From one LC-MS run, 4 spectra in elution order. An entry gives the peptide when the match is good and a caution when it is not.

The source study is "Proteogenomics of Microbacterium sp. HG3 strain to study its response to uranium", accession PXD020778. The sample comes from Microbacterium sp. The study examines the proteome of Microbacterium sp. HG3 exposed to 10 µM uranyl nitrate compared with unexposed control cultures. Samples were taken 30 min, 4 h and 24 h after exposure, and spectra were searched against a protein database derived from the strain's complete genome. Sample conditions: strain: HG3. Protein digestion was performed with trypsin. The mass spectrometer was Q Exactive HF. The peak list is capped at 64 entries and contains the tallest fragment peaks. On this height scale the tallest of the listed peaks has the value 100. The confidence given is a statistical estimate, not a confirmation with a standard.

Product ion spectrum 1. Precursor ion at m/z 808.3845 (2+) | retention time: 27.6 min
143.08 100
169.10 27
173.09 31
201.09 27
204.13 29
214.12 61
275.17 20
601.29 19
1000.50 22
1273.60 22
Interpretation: AAAEN[+0.9840]GTTAQVYYAGK
Match confidence: 85%
Next best: another sequence or form (confidence 15%)
Precursor mass error: +1.2 ppm
Intensity explained: 92%
Observed mass: 1614.754 Da
Fragment ions: 143.08 b2, 173.09 internal-TA, 201.09 internal-AE, 204.13 y2, 214.12 b3, 275.17 y3, 601.29 y5, 1000.50 y9, 1273.60 y12

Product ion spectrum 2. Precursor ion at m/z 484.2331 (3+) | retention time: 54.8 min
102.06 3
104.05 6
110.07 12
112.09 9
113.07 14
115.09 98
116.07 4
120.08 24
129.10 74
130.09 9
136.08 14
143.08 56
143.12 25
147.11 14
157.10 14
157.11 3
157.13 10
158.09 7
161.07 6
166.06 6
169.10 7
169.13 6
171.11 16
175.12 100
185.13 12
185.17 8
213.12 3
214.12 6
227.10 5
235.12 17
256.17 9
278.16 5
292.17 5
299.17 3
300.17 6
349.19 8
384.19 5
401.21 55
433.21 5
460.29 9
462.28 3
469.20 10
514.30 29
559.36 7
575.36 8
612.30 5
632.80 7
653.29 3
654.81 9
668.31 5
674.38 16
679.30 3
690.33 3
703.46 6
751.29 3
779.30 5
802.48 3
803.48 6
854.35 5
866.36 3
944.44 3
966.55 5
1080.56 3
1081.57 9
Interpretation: AAAEITNLDLPER with a calcium ion in place of two protons (+37.947 Da); the site is not settled
Match confidence: 90%
Observed mass: 1449.677 Da
Fragment ions: 102.06 imm(E), 112.09 imm(R-NH3), 115.09 a2, 143.08 b2, 157.11 y1-H2O, 158.09 y1-NH3, 175.12 y1, 214.12 b3, 227.10 internal-PE, 384.19 y3-NH3, 401.21 y3, 514.30 y4, 654.81 y11++, 690.33 y12++

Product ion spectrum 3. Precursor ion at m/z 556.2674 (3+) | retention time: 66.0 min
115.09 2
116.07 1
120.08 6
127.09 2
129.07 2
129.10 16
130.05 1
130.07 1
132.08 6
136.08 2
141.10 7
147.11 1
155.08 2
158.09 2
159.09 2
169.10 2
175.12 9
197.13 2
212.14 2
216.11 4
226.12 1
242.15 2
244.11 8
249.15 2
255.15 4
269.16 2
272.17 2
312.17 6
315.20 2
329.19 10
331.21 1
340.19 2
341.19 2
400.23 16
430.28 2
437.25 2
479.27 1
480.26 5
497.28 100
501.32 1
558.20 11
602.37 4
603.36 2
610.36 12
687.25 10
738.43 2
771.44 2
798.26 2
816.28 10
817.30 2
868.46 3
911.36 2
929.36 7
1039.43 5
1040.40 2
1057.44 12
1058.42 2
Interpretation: M[+15.9949]QHATDDELLPAGPR
Match confidence: 40%
Next best: another sequence or form (confidence 60%)
Observed mass: 1665.780 Da
Fragment ions: 127.09 internal-GP-CO, 129.07 internal-AG, 141.10 internal-PA-CO, 155.08 internal-GP, 158.09 y1-NH3, 169.10 internal-PA, 175.12 y1, 226.12 internal-PAG, 249.15 y5++, 255.15 y2-NH3, 272.17 y2, 312.17 y3-NH3, 329.19 y3, 400.23 y4, 480.26 y5-NH3, 497.28 y5, 610.36 y6, 798.26 b7-NH3, 1040.40 b9-NH3, 1057.44 b9

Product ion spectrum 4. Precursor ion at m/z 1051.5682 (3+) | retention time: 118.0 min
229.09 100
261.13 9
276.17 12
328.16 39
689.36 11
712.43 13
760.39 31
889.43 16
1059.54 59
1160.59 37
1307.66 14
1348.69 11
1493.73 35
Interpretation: NNVPANGAAILASNHLSFADSIFLPLVIDR as its M+3 isotope
Match confidence: 50%
Next best: NNVPAN[+0.9840]GAAILASNHLSFADSIFLPLVIDR as its M+2 isotope (confidence 5%); another sequence or form (confidence 45%)
Observed mass: 3151.683 Da (M+3 peak)
Fragment ions for the first candidate: 229.09 b2, 328.16 b3, 712.43 y6, 1307.66 b14